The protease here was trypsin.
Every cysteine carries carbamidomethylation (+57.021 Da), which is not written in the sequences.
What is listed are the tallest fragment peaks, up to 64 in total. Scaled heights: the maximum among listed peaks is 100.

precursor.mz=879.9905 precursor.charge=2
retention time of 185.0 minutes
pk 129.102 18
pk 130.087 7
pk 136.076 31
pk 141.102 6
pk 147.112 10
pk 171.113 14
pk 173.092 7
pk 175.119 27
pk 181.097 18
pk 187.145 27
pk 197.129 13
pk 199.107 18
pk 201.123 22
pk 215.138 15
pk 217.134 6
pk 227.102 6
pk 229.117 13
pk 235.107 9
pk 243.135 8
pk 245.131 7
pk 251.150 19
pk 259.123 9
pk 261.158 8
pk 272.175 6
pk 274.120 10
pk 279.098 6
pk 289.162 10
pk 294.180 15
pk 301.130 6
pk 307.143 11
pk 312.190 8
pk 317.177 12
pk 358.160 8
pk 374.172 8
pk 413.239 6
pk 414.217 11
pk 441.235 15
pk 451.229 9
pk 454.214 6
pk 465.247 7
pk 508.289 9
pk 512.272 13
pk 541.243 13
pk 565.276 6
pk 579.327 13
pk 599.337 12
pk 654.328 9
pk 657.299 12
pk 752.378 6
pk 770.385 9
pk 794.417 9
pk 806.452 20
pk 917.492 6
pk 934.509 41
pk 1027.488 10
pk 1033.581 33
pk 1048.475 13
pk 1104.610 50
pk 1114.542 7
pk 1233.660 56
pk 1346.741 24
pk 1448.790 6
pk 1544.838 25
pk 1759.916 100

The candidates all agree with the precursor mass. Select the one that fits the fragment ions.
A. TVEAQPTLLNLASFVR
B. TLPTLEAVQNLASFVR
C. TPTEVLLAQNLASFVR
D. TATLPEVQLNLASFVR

Option B. The counts of b and y ions that match are 5 for A, 13 for B, 6 for C and 5 for D.

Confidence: almost certain, 99%
Interpreted peaks: 175.119: y1; 187.145: a2; 197.129: b2-H2O; 215.138: b2; 294.180: b3-H2O; 312.190: b3; 413.239: b4; 441.235: int. PTLE; 508.289: y4; 512.272: int. PTLEA; 579.327: y5; 806.452: y7; 917.492: y8-NH3; 934.509: y8; 1033.581: y9; 1104.610: y10; 1233.660: y11; 1346.741: y12; 1544.838: y14